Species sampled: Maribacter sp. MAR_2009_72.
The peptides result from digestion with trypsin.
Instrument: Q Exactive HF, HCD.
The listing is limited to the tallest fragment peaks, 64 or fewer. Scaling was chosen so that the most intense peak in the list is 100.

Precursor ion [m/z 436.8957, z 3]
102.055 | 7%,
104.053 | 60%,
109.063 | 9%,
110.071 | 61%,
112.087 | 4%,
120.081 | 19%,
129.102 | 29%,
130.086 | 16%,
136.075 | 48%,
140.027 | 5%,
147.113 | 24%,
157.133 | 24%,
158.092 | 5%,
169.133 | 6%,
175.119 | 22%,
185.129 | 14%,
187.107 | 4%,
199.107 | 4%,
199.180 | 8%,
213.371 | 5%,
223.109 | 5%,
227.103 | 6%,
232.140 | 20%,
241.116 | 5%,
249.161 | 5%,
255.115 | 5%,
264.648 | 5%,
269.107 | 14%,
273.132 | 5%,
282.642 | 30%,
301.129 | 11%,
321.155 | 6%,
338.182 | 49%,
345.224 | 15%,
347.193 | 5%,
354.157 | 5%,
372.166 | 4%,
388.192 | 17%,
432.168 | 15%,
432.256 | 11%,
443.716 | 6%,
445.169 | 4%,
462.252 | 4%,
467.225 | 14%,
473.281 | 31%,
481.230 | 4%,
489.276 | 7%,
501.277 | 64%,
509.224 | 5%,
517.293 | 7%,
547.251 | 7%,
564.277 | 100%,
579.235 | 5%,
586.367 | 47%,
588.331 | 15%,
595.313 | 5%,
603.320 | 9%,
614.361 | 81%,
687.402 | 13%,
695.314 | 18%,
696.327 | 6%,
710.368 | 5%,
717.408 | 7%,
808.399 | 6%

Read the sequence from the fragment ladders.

At charge 3+, a precursor m/z of 436.8957 gives a neutral mass of 1307.665 Da.

Start at 19.018 (water plus a proton) and follow the y series from the C-terminus:
y1 175.119: +156.101 = R
y2 338.182: +163.063 = Y
y3 467.225: +129.043 = E
y4 564.277: +97.052 = P
y5 695.314: +131.037 = M
y6 808.399: +113.085 = L/I
What remains between the final y ion and the whole peptide (MH+)? 500.27 = an unassigned stretch

Series: b; read from: N-terminus; start: a proton (1.007):
b 388.192: +387.185 = an unassigned stretch
b 501.277: +113.085 = L/I
b 614.361: +113.084 = L/I

Result: <387.185>LLMPEYR, incomplete where a mass is shown. Mass does not tell L from I, so L stands for either.

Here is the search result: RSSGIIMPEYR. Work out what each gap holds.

387.185: RSSG, 387.187 by calculation
Calculated mass 1307.666 Da; observed 1307.665 Da.

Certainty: 99%
Fragment ions: 102.055 imm(E), 104.053 imm(M), 112.087 imm(R-NH3), 136.075 imm(Y), 158.092 y1-NH3, 175.119 y1, 199.107 int. PE-CO, 227.103 int. PE, 282.642 y4^2, 321.155 y2-NH3, 338.182 y2, 388.192 b4, 467.225 y3, 473.281 a5, 501.277 b5, 547.251 y4-NH3, 564.277 y4, 586.367 a6, 614.361 b6, 695.314 y5, 808.399 y6
Looks chimeric with: MHYFEGGGSIGR [z=3] - 232.140 y2, 269.107 b2, 345.224 y3, 432.168 b3, 432.256 y4, 489.276 y5, 579.235 b4, 603.320 y7